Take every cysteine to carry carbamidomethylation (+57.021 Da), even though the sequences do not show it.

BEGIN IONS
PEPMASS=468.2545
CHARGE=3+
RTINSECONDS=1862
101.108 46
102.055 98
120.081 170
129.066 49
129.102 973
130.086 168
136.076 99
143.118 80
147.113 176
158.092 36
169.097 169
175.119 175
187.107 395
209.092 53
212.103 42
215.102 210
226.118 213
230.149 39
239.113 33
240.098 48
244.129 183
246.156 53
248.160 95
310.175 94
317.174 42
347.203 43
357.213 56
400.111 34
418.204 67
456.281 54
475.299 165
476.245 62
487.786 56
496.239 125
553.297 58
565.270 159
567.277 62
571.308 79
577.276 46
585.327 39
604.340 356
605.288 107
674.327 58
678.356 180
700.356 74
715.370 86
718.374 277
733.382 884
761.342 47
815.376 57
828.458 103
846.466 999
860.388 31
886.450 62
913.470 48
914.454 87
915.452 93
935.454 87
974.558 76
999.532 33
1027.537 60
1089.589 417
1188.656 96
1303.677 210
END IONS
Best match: VDVDKLEETARK (prob. 99%)
Elemental formula: C59H103N17O22
Mass error: -3.3 ppm
Intensity explained: 62%
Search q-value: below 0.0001
From protein: Thioredoxin (Q8T9N5)
Observed mass: 1401.742 Da
Fragment matches: 101.108 is immonium K | 102.055 is immonium E | 129.102 is y_1-H2O | 130.086 is y_1-NH3 | 147.113 is y_1 | 187.107 is a_2 | 215.102 is b_2 | 244.129 is int(DK) | 357.213 is int(DKL) | 456.281 is int(VDKL) | 475.299 is y_4 | 487.786 is y_8++ | 604.340 is y_5 | 715.370 is y_6-H2O | 733.382 is y_6 | 828.458 is y_7-H2O | 846.466 is y_7 | 974.558 is y_8 | 1089.589 is y_9 | 1188.656 is y_10 | 1303.677 is y_11

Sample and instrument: Biological source: Schistosoma mansoni. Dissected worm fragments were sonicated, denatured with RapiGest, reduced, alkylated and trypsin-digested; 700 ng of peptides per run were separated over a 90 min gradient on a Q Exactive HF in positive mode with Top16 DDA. Conditions of this sample: material: esophageal fragment of adult worm; time: adult, 45 days after mouse infection. Digestion protease: trypsin. The mass spectrometer was Q Exactive HF.